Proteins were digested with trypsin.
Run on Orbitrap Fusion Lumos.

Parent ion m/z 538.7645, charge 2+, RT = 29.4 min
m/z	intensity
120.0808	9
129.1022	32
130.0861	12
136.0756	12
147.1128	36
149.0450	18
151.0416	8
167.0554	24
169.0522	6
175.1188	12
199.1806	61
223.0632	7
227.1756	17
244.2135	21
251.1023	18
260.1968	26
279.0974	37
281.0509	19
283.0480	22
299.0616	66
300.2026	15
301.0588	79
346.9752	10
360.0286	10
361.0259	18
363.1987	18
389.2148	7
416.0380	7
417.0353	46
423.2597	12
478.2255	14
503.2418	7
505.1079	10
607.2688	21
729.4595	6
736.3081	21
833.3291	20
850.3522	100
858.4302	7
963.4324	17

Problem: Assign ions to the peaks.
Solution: y7 850.3522, a2 199.1806, y6 736.3081, y5 607.2688, y7-NH3 833.3291, y3 363.1987, y8 963.4324, b2 227.1756, y4 478.2255, y1 175.1188

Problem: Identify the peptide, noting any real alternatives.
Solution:
#1 LLNEEDSTR (0.99)

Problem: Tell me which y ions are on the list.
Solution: y1, y3, y4, y5, y6, y7 and y8.

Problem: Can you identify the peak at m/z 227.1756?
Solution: The signal at m/z 227.1756 corresponds to b2, namely the first 2 residues (LL), charge 1+.

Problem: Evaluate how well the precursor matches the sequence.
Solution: The deviation from the calculated m/z of 538.7646 is -0.1 ppm.

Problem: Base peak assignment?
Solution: The identity of the m/z 850.3522 peak is y7: the last 7 residues (NEEDSTR), charge 1+.